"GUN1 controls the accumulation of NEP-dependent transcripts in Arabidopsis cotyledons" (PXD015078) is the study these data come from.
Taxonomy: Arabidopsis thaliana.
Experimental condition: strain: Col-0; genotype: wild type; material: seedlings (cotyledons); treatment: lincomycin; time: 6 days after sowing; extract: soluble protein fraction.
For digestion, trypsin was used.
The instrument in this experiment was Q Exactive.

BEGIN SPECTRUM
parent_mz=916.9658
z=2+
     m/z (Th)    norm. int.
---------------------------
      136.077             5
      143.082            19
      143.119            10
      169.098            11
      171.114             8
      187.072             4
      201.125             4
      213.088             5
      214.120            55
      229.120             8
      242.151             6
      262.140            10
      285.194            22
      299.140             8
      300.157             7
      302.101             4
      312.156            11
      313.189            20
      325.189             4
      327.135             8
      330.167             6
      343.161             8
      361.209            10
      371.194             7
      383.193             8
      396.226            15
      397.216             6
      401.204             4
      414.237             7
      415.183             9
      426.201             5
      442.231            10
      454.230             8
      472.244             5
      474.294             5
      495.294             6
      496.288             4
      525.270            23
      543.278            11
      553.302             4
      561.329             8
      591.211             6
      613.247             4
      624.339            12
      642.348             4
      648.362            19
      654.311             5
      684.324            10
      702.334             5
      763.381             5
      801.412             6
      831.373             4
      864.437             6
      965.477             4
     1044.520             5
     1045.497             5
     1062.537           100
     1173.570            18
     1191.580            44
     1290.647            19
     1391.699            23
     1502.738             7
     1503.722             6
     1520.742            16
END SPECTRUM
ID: AAAVETVEPTTDSSIVDK (99%)
Calculated mass: 1831.9051 Da; Error: +6.5 ppm; Bonds covered: 15 of 17; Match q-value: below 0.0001; Order not fixed by the main ion series: D17-K18
Fragment annotation:
mz,ion
143.08,b2
143.12,internal AV-CO
171.11,internal AV
201.13,internal TV
214.12,b3
229.12,internal VE
242.15,internal AAV
262.14,y2
285.19,a4
300.16,internal AVE
312.16,internal VET-H2O
313.19,b4
330.17,internal VET
361.21,y3
371.19,internal AAVE
401.20,internal AVET
414.24,a5
415.18,internal PTTD
442.23,b5
474.29,y4
525.27,b6-H2O
543.28,b6
561.33,y5
624.34,b7-H2O
642.35,b7
648.36,y6
763.38,y7
801.41,y15-H2O²⁺
864.44,y8
965.48,y9
1044.52,y10-H2O
1045.50,y10-NH3
1062.54,y10
1173.57,y11-H2O
1191.58,y11
1290.65,y12
1391.70,y13
1502.74,y14-H2O
1503.72,y14-NH3
1520.74,y14